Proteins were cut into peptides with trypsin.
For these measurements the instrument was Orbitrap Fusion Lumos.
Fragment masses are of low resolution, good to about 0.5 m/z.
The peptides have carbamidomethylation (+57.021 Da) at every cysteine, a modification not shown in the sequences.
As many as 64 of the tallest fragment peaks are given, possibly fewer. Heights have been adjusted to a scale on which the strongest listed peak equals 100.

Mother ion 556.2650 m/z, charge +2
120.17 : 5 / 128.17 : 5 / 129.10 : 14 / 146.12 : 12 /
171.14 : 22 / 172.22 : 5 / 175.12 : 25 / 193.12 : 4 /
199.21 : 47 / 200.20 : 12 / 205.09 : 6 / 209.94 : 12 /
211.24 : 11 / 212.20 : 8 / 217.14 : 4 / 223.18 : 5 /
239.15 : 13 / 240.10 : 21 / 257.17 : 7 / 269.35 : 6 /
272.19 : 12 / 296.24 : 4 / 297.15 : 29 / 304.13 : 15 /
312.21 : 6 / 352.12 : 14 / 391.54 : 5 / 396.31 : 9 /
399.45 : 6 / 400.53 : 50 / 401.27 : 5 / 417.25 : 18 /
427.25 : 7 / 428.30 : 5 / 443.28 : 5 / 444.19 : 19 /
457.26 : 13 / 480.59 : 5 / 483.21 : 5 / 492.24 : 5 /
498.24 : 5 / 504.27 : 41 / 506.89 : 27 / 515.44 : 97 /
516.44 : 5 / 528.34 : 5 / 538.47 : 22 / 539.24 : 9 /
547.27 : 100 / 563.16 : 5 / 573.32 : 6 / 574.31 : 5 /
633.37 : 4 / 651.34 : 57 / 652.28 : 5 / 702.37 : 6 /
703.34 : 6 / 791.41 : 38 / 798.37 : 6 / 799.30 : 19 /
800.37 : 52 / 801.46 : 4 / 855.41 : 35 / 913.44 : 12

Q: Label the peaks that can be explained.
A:
imm F 120.17
y1 175.12
b2-H2O 239.15
b2-NH3 240.10
b2 257.17
b3-H2O 296.24
b3-NH3 297.15
y2 304.13
y3 417.25
b4-H2O 443.28
b4-NH3 444.19
y8^2+ 492.24
y4 504.27
prec-H2O^2+ 547.27
y5-H2O 633.37
y5 651.34
y5 13C 652.28
y6 798.37
y7 855.41

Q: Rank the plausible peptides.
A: {"QQGM(ox)FSLER": "confident, 99%"}

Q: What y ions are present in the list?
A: y1, y2, y3, y4, y5, y6, y7 and y8.

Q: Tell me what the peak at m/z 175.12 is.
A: At m/z 175.12: y1, corresponding to the last residue (R), charge 1+.